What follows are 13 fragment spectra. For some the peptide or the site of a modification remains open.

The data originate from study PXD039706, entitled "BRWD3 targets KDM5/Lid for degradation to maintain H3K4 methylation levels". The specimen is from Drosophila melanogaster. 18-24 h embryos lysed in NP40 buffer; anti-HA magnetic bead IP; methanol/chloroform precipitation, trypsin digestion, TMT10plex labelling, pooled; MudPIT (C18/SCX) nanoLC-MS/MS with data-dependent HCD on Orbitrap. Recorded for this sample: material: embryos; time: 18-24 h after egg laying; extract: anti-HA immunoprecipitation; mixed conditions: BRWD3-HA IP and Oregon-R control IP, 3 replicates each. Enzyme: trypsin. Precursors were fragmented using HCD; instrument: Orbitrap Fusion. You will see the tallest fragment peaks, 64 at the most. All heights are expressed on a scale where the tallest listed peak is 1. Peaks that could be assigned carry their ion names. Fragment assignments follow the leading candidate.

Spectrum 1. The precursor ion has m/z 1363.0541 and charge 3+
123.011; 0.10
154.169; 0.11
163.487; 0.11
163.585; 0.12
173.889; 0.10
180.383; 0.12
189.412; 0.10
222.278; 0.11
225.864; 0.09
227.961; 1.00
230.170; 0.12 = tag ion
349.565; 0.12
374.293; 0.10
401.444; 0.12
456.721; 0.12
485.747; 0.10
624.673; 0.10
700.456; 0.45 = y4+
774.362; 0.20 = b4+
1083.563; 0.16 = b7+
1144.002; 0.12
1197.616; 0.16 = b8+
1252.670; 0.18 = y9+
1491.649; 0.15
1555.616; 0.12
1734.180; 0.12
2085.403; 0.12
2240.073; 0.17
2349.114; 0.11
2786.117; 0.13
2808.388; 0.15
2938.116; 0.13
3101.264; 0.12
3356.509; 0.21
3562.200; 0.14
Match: [TMT6plex]-EDWNPVLNIN[Deamidated]SIVYGLQFLFLEPNPEDPLNK[TMT6plex], probability 40%; or [TMT6plex]-EDWNPVLNINSIVYGLQ[Deamidated]FLFLEPNPEDPLNK[TMT6plex], probability 10%; or [TMT6plex]-EDWNPVLNINSIVYGLQFLFLEPNPEDPLNK[TMT6plex] at M+1, probability 5%
Precursor neutral mass: 4086.140 Da

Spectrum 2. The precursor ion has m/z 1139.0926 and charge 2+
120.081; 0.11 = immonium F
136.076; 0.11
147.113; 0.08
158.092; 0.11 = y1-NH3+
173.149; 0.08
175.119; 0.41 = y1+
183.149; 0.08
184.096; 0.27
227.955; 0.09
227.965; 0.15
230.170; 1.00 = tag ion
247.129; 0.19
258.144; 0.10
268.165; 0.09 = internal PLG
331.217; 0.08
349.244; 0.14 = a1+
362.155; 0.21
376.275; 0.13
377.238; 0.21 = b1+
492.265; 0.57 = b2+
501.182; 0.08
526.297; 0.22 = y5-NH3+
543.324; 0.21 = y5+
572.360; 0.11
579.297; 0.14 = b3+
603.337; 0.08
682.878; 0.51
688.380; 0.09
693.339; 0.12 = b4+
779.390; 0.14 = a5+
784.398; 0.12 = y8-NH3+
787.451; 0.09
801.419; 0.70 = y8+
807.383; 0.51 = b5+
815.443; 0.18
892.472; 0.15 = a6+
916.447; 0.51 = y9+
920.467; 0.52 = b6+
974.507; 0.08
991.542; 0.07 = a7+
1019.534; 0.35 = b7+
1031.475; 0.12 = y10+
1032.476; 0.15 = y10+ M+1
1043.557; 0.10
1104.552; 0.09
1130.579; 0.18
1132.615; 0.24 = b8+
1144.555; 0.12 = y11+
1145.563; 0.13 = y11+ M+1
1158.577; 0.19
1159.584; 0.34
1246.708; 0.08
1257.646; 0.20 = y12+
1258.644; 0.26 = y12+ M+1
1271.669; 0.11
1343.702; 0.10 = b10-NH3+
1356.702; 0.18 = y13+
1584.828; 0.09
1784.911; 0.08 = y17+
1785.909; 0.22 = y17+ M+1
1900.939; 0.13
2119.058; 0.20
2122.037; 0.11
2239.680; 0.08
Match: [TMT6plex]-FDSNNLVLIDDNGSPLGTR at M+1, probability 99%
PTMs: a TMT 6/10/11-plex tag on the N-terminus
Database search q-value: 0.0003
Source protein: Large ribosomal subunit protein uL14m (mRpL14, Q9W4Z2)
Species: Drosophila melanogaster
Precursor neutral mass: 2276.171 Da (M+1 peak)

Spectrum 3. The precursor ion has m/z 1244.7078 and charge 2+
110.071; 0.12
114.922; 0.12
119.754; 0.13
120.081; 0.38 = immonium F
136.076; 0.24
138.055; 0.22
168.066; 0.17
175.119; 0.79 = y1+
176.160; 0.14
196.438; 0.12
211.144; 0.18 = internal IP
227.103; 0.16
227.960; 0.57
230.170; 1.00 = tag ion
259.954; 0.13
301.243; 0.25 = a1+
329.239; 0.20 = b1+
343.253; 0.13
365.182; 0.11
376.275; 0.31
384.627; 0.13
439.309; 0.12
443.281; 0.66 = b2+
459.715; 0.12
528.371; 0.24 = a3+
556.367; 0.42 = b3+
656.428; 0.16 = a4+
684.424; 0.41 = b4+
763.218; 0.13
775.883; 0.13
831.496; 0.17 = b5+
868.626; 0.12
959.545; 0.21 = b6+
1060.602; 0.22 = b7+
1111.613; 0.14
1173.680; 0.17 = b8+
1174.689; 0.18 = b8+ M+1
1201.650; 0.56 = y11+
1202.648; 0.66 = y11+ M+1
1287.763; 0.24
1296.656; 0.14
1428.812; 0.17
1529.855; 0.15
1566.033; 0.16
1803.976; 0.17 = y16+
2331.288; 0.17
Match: [TMT6plex]-VNIQFQTLIPSSLVSLEVDR at M+1, probability 99%
PTMs: a TMT 6/10/11-plex tag on the N-terminus
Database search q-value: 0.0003
Source protein: Nuclear pore complex protein Nup88 (mbo, Q9GYU8)
Species: Drosophila melanogaster
Precursor neutral mass: 2487.401 Da (M+1 peak)

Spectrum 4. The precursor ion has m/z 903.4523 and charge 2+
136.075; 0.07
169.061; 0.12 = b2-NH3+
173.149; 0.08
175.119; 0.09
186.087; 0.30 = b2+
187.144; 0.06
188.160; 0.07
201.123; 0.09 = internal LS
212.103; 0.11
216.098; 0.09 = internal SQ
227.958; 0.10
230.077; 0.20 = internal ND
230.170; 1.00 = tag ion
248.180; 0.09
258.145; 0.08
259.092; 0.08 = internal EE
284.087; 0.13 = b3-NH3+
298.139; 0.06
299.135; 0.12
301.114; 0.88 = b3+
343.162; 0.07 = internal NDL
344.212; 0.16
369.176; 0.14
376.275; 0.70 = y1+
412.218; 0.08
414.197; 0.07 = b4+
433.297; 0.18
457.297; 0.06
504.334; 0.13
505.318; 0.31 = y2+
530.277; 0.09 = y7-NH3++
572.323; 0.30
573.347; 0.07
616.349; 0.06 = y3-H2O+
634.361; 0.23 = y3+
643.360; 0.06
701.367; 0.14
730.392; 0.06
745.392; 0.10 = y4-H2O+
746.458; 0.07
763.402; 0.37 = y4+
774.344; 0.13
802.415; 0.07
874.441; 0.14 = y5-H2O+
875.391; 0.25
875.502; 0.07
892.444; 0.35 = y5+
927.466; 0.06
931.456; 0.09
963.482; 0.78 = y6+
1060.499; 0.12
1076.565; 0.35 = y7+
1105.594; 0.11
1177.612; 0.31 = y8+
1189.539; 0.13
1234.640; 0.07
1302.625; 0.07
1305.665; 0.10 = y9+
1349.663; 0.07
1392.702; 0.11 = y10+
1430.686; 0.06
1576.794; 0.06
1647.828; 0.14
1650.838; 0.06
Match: ANDLSQTLAEEEEK[TMT6plex], probability 99%
PTMs: a TMT 6/10/11-plex tag on K14
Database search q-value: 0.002
Precursor neutral mass: 1804.890 Da

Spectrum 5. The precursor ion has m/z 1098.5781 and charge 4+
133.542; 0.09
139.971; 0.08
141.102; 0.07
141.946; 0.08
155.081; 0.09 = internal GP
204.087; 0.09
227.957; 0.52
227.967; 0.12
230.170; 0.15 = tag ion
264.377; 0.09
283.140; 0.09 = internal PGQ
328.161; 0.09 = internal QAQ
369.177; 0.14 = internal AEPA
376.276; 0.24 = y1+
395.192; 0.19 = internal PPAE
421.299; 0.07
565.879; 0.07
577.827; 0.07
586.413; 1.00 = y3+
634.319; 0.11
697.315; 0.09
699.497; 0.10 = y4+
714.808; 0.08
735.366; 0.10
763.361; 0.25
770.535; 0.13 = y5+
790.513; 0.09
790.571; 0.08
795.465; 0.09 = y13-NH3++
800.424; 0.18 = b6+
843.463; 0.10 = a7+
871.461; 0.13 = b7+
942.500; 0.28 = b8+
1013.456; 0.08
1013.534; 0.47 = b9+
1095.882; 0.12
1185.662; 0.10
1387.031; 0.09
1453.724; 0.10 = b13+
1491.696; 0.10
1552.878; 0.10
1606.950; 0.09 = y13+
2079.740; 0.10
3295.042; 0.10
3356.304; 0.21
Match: [TMT6plex]-QGWGAAAAAPVEDQAGPSQPPAEPAAEPGQAQVQQALPLK[TMT6plex] at M+1, probability 90%
PTMs: a TMT 6/10/11-plex tag on the N-terminus and a TMT 6/10/11-plex tag on K40
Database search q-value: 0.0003
Source protein: BRWD3 (BRWD3, Q9VC96)
Species: Drosophila melanogaster
Precursor neutral mass: 4390.283 Da (M+1 peak)

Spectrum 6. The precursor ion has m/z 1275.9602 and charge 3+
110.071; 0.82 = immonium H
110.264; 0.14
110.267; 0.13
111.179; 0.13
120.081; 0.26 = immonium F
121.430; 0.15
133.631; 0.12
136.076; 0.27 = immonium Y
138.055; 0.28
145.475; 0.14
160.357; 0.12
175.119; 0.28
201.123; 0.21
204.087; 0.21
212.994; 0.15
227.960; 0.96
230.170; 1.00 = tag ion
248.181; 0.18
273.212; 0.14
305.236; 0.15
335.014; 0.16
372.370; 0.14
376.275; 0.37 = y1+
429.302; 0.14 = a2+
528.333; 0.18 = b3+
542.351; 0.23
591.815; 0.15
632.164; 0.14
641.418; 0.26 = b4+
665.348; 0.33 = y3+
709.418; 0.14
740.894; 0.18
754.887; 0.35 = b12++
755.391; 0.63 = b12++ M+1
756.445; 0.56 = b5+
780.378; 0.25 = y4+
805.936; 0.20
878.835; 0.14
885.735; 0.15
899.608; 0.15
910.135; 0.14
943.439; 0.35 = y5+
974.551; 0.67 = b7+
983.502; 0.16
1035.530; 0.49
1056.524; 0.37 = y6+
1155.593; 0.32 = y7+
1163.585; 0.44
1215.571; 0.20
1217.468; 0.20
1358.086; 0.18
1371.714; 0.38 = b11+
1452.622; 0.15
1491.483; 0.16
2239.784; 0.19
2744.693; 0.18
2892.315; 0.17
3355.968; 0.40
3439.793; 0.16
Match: [TMT6plex]-INAIDFAPNGEHLISC[Carbamidomethyl]SEDDQIVIYDC[Carbamidomethyl]EK[TMT6plex] at M+2, probability 90%
PTMs: a TMT 6/10/11-plex tag on the N-terminus, carbamidomethylation on C16, carbamidomethylation on C27 and a TMT 6/10/11-plex tag on K29
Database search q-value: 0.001
Source protein: WD repeat-containing protein 82 (Wdr82, Q9VLN1)
Species: Drosophila melanogaster
Precursor neutral mass: 3824.859 Da (M+2 peak)

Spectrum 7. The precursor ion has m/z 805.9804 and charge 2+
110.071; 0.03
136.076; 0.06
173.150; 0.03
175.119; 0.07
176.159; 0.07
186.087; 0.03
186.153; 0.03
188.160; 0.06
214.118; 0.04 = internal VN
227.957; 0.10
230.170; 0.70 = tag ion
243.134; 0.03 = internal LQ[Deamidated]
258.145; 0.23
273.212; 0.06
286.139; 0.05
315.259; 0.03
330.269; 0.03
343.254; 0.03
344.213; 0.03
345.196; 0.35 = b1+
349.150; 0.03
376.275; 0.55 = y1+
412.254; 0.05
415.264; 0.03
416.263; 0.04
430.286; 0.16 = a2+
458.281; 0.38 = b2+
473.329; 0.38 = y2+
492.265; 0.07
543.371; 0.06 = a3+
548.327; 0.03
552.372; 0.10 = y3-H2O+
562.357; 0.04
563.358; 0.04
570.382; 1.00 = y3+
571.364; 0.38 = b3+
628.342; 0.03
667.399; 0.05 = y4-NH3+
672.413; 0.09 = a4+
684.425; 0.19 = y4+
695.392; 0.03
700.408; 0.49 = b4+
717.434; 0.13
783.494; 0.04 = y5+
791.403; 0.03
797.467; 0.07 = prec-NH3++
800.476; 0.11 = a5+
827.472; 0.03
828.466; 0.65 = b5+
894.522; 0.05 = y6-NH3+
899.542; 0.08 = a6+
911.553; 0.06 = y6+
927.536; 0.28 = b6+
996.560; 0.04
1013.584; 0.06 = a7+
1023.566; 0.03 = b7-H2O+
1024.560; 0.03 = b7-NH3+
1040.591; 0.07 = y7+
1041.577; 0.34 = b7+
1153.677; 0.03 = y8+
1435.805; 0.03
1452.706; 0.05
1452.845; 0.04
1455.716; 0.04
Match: [TMT6plex]-DLLQ[Deamidated]QVNPPK[TMT6plex], probability 99%
PTMs: a TMT 6/10/11-plex tag on the N-terminus, deamidation on Q4 and a TMT 6/10/11-plex tag on K10
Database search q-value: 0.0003
Precursor neutral mass: 1609.946 Da

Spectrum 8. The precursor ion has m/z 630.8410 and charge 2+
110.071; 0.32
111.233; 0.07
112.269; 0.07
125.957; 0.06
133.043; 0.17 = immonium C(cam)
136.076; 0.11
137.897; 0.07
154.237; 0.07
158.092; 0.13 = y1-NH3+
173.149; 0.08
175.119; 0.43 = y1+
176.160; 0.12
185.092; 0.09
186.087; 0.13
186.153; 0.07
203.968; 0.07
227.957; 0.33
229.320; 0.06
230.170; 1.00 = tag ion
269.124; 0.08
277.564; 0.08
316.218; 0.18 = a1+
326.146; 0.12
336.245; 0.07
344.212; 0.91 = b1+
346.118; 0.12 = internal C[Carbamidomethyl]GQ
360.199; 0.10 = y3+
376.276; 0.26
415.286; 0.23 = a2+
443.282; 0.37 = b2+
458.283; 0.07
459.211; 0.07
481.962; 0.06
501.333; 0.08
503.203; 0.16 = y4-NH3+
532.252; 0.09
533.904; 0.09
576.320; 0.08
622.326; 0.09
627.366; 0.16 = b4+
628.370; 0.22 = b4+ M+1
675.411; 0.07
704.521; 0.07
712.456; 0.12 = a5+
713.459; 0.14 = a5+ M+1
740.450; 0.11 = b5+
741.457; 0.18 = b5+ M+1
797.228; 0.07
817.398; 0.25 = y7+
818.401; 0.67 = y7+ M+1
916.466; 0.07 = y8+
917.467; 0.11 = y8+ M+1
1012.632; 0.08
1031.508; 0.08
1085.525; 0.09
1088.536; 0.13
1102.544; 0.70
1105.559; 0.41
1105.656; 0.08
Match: [TMT6plex]-NVPSLC[Carbamidomethyl]GQR at M+1, probability 99%
PTMs: a TMT 6/10/11-plex tag on the N-terminus and carbamidomethylation on C6
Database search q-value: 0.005
Precursor neutral mass: 1259.667 Da (M+1 peak)

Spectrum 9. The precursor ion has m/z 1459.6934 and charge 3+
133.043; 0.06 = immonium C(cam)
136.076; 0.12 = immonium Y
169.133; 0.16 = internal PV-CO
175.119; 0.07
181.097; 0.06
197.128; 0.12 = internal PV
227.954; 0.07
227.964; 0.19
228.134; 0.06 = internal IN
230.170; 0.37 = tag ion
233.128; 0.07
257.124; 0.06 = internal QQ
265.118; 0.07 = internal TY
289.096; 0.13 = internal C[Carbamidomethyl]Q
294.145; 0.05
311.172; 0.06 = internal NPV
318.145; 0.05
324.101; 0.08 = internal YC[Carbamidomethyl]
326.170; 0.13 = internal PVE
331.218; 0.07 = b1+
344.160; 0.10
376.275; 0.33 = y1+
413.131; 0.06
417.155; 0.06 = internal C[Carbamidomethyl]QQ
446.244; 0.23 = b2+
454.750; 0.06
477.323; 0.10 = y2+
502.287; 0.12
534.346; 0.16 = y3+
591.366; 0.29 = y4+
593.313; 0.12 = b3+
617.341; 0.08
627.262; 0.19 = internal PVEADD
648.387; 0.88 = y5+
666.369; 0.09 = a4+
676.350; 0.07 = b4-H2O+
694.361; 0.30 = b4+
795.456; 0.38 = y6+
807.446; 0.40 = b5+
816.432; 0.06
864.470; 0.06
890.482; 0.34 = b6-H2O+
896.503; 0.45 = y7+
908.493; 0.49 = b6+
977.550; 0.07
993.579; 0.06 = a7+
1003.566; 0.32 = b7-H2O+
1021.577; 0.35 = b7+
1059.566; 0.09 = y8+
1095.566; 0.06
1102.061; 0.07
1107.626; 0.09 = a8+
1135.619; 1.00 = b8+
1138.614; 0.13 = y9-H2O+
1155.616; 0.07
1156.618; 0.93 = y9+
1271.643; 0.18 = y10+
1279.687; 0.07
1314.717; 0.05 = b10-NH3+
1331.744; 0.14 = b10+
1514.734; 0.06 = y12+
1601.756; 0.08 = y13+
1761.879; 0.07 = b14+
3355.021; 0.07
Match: [TMT6plex]-TDFTLTINPVEADDVATYYC[Carbamidomethyl]QQSNEDPYTFGGGTK[TMT6plex] at M+1, probability 98%
PTMs: a TMT 6/10/11-plex tag on the N-terminus, carbamidomethylation on C20 and a TMT 6/10/11-plex tag on K35
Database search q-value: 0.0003
Precursor neutral mass: 4376.058 Da (M+1 peak)

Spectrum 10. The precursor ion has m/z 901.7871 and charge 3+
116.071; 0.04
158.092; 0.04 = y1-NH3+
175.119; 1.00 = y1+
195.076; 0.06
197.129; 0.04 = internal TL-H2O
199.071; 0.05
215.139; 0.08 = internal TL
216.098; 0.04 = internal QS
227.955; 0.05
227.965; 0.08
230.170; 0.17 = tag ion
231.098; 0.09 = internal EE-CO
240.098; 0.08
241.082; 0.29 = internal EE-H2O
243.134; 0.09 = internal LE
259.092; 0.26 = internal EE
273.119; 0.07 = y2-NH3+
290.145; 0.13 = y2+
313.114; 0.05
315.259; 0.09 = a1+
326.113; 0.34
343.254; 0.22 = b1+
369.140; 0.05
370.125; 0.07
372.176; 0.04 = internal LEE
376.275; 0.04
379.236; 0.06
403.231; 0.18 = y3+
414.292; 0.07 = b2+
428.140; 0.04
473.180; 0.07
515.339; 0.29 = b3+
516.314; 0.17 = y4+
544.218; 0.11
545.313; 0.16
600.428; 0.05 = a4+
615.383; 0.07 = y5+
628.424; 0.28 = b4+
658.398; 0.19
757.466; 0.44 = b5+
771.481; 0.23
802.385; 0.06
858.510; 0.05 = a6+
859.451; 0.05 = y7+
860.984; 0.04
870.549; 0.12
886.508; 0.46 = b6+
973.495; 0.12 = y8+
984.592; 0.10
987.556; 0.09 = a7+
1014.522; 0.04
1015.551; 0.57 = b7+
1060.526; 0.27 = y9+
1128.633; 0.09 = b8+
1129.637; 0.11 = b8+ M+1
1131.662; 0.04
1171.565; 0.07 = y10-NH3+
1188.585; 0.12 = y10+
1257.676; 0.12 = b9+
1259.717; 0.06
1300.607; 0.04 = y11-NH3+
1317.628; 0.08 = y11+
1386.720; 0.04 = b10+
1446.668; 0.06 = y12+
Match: [TMT6plex]-IATLEEELEEEQSNS[Formyl]EVLLDR, probability 85%
PTMs: a TMT 6/10/11-plex tag on the N-terminus and formylation on S15
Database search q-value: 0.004
Precursor neutral mass: 2702.339 Da

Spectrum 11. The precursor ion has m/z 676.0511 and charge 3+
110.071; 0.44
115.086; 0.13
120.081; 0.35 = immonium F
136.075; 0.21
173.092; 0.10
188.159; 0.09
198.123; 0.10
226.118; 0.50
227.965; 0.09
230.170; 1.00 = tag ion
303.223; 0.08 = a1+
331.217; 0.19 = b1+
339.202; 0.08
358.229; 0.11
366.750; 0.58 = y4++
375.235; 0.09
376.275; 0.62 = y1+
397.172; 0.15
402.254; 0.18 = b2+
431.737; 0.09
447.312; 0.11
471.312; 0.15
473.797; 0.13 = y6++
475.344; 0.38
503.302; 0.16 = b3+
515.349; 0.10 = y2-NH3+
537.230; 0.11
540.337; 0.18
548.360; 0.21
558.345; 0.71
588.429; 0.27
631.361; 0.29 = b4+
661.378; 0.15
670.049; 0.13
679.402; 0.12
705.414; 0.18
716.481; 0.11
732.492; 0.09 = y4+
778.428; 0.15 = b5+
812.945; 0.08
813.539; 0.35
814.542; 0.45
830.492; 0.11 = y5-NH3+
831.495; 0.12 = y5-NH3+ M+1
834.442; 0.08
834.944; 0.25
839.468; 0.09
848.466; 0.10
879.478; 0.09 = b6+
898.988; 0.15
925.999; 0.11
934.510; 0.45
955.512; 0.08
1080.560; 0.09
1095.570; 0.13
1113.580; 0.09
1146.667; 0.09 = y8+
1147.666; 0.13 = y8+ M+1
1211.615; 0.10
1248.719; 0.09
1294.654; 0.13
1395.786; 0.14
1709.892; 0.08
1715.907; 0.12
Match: [TMT6plex]-TATQFTAEVDSLRK[TMT6plex] at M+1, probability 99%
PTMs: a TMT 6/10/11-plex tag on the N-terminus and a TMT 6/10/11-plex tag on K14
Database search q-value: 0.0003
Source protein: Drosophila retrotransposon 412 genome (ORF2, A2NU64)
Species: Drosophila melanogaster
Precursor neutral mass: 2025.131 Da (M+1 peak)

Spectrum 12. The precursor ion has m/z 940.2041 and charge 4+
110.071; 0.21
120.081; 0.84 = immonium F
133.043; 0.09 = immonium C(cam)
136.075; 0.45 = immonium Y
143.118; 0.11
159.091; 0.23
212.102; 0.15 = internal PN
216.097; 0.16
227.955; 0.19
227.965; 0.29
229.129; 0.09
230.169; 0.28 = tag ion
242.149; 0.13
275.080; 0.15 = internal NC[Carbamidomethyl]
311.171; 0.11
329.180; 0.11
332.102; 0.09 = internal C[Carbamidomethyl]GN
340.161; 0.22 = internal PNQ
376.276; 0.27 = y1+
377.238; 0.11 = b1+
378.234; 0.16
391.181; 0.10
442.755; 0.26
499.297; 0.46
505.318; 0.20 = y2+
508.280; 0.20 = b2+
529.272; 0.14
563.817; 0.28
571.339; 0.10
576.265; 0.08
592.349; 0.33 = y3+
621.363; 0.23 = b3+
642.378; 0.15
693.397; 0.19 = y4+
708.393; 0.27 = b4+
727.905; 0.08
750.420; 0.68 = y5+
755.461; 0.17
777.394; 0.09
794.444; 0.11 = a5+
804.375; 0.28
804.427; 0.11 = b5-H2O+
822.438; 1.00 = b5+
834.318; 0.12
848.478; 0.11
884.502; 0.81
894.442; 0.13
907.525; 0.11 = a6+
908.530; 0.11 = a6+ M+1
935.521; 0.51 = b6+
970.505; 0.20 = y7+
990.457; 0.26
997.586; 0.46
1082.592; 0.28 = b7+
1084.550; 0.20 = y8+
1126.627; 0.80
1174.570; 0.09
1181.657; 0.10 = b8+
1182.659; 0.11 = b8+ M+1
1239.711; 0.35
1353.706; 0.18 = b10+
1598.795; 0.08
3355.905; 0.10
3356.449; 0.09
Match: [TMT6plex]-FMLSNIFVGDPNQC[Carbamidomethyl]GNYINC[Carbamidomethyl]VNGYGTSEK[TMT6plex] at M+1, probability 95%
PTMs: a TMT 6/10/11-plex tag on the N-terminus, carbamidomethylation on C14, carbamidomethylation on C20 and a TMT 6/10/11-plex tag on K29
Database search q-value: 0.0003
Source protein: RE22940p (Dmel\CG6933, Q9VW94)
Species: Drosophila melanogaster
Precursor neutral mass: 3756.787 Da (M+1 peak)

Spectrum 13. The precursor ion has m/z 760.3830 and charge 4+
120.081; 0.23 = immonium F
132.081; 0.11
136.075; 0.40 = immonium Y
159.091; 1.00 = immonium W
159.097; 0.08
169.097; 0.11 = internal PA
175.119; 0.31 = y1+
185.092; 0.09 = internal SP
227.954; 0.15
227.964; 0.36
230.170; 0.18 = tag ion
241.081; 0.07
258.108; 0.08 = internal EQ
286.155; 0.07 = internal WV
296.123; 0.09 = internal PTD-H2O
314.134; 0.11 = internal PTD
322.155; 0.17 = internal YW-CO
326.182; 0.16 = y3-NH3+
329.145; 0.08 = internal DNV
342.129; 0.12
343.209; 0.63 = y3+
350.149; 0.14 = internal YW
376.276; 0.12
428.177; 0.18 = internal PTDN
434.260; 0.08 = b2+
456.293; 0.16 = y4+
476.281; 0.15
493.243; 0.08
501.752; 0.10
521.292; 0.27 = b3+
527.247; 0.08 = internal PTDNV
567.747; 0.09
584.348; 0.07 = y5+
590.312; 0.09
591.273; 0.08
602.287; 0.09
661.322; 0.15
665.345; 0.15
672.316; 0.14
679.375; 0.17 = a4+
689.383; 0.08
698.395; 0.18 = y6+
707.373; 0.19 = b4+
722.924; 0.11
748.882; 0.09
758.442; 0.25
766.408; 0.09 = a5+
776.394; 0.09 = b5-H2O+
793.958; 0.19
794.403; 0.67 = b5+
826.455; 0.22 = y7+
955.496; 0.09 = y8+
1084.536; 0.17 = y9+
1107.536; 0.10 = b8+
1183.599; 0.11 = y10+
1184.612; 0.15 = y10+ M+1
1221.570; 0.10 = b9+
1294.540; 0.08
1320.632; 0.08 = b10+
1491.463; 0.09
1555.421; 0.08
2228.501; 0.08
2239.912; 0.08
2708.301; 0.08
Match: [TMT6plex]-GFSWSPTDNVIAYWVEEQNQIPAR at M+2, probability 99%
PTMs: a TMT 6/10/11-plex tag on the N-terminus
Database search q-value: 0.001
Source protein: Eukaryotic translation initiation factor 3 subunit B (eIF3b, Q0E940)
Species: Drosophila melanogaster
Precursor neutral mass: 3037.503 Da (M+2 peak)